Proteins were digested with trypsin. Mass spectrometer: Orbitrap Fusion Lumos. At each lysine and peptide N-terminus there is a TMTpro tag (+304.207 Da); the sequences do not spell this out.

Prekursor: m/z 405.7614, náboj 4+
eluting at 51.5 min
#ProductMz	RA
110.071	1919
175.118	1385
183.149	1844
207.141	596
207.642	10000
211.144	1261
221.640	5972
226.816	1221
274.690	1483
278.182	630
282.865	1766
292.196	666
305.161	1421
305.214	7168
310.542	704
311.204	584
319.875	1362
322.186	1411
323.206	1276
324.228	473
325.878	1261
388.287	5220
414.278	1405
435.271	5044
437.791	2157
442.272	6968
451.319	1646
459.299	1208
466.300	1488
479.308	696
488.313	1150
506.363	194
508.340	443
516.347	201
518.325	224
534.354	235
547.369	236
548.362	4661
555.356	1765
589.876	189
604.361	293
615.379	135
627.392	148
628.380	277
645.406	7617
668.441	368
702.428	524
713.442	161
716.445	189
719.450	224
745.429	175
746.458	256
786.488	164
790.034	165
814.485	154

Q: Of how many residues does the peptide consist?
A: 8 residues long.

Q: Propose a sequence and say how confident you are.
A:
  HKTPIIFR | 0.99

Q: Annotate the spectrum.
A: 175.12 = y1, 322.19 = y2, 435.27 = y3, 645.41 = y5, 323.21 = y5^2, 746.46 = y6, 589.88 = y7^2, 442.27 = b1, 221.64 = b1^2, 437.79 = b2^2, 292.20 = b2^3, 488.31 = b3^2, 325.88 = b3^3, 305.16 = y2-17, 628.38 = y5-17, 479.31 = b3-18^2, 414.28 = a1, 183.15 = internal PI-28, 211.14 = internal PI, 324.23 = internal PII, 506.36 = internal KT-28, 516.35 = internal KT-18, 534.35 = internal KT, 110.07 = H immonium, 305.21 = cleaved tag